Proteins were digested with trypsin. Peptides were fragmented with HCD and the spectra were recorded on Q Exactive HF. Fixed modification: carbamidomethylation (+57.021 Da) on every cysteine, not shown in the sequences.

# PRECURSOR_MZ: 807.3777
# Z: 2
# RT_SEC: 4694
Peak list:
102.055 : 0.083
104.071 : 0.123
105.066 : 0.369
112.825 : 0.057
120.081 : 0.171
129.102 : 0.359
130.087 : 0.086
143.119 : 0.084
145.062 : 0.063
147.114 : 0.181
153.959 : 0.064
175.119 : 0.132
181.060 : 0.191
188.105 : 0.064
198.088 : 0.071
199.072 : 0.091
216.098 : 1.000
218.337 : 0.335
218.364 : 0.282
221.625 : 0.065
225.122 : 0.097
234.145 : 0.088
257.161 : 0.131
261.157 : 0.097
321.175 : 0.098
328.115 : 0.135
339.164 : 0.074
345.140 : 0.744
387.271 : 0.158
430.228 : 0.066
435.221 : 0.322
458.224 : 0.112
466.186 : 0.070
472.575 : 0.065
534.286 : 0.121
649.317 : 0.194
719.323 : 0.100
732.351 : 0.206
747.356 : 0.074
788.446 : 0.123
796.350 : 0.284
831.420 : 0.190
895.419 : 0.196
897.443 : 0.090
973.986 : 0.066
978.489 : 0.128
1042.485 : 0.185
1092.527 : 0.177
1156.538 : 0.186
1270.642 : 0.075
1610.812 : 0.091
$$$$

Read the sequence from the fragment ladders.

Precursor neutral mass is 1612.741 Da (m/z 807.3777, charge state 2+).

From a start of water plus a proton (19.018), the y ions read from the C-terminal end:
y1 147.114: +128.096 = K
y2 234.145: +87.031 = S
y3 321.175: +87.030 = S
y4 435.221: +114.046 = N
y5 534.286: +99.065 = V
y6 649.317: +115.031 = D
y7 796.350: +147.033 = M(+15.99)
y8 895.419: +99.069 = V
y9 1042.485: +147.066 = F
y10 1156.538: +114.053 = N
From the last y ion up to MH+: 457.21 = an open gap

b ions in order from the N-terminus, measured from a proton (1.007):
b2 216.098: +215.091 = a gap consistent with N + T, or Q + S
b3 345.140: +129.042 = E
b4 458.224: +113.084 = L/I

Reading, N- to C-terminus: {215.091}ELNFVM(ox)DVNSSK (unresolved stretches are given as masses). L stands for leucine or isoleucine, which have the same mass.

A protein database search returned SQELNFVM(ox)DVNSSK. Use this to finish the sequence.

- SQ: calculated 215.091, observed 215.091
Its calculated mass is 1612.740 Da, and the precursor gives 1612.741.

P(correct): 99%
Fragment assignments:
mz,ion
102.055,immonium E
120.081,immonium F
129.102,y1-H2O
130.087,y1-NH3
147.114,y1
188.105,a2
198.088,b2-H2O
199.072,b2-NH3
216.098,b2
234.145,y2
321.175,y3
328.115,b3-NH3
345.140,b3
430.228,a4
435.221,y4
458.224,b4
534.286,y5
649.317,y6
732.351,y7-CH4SO
796.350,y7
831.420,y8-CH4SO
895.419,y8
978.489,y9-CH4SO
1042.485,y9
1092.527,y10-CH4SO
1156.538,y10